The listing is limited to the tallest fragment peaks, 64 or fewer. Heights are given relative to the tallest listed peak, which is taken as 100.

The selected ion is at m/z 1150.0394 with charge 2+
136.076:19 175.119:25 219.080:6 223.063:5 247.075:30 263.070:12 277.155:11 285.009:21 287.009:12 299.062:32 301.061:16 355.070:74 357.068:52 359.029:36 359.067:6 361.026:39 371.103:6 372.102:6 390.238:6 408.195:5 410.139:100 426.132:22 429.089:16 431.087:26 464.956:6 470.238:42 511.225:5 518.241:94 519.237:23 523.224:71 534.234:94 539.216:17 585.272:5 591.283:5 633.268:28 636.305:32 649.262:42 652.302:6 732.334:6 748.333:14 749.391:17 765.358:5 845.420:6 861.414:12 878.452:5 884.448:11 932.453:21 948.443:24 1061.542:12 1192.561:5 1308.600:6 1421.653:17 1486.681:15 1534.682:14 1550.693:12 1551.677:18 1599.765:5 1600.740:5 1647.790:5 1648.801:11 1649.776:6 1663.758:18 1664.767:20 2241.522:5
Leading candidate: DMYLILENDMLSLVDPM[+15.9949]DR
Confidence in the match: 0.95
Could also be: DMYLILENDM[+15.9949]LSLVDPMDR [0.05]
Modifications: oxidation on M17; Formula: C98H159N23O34S3; Theoretical neutral mass: 2298.0582 Da; Mass error: +2.6 ppm; Intensity explained: 50%; Species: Homo sapiens; Precursor neutral mass: 2298.064 Da; Stretches of unproven order: D1-M2, N8-D9, P16-D18
Ions assigned under the best match:
410.139 b3
534.234 y4
523.224 b4
649.262 y5
470.238 y4-CH4SO
636.305 b5
247.075 b2
175.119 y1
948.443 y8
1664.767 y14 13C
136.076 imm. Y
1663.758 y14
1421.653 y12
749.391 b6
1486.681 y13-CH4SO
748.333 y6
263.070 internal M[+15.9949]D
861.414 y7
1061.542 y9
1550.693 y13
277.155 internal YL
884.448 y8-CH4SO
219.080 a2
390.238 internal YLI
408.195 internal MYL
1599.765 y14-CH4SO
1192.561 y10

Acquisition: The sample under study is from Homo sapiens. Digestion: trypsin. The peptide ions were fragmented by HCD.